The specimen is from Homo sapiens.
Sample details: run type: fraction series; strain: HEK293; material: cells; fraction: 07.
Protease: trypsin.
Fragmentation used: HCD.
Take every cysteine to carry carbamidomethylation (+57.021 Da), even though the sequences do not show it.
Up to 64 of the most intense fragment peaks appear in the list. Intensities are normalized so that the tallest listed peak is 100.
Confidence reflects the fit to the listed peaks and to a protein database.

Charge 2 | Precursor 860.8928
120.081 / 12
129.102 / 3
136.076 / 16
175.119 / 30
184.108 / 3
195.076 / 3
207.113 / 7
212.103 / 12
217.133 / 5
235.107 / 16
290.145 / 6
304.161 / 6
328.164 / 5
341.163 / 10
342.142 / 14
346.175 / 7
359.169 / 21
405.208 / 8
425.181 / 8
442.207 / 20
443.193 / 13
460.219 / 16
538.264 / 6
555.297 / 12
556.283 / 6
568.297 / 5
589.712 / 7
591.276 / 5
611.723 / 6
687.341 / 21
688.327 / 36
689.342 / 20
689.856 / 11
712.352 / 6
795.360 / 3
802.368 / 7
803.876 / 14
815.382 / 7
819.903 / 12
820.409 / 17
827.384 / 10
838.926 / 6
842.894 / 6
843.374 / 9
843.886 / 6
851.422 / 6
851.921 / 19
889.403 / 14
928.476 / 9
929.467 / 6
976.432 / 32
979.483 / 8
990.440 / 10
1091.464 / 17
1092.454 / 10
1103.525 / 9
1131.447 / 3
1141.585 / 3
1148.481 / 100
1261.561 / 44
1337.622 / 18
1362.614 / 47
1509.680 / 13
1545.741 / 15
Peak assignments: imm F 120.081 | y1+ 175.119 | a2+ 184.108 | b2-NH3+ 195.076 | b2+ 212.103 | y2+ 304.161 | PFT-H2O internal 328.164 | b3-H2O+ 341.163 | b3-NH3+ 342.142 | PFT internal 346.175 | b3+ 359.169 | y3+ 405.208 | b4-H2O+ 442.207 | b4-NH3+ 443.193 | b4+ 460.219 | b5-H2O+ 555.297 | y5+ 591.276 | y6+ 688.327 | y15-NH3++ 795.360 | y7+ 802.368 | y15++ 803.876 | y8+ 889.403 | y9+ 976.432 | y10+ 1091.464 | y11-NH3+ 1131.447 | y11+ 1148.481 | y12+ 1261.561 | y13+ 1362.614 | y14+ 1509.680
Suggested sequence: NPFTLGDSSNPGQ[Deamidated]TER
P(correct): 95%
Modifications: deamidation on Q13 | Monoisotopic mass: 1719.7700 Da | Backbone bonds with an ion: 14 of 15 | Source protein: Zinc finger protein ZPR1 (ZPR1, O75312) | Position in protein: 368-383 | Precursor neutral mass: 1719.771 Da | Stretches of unproven order: G12-Q13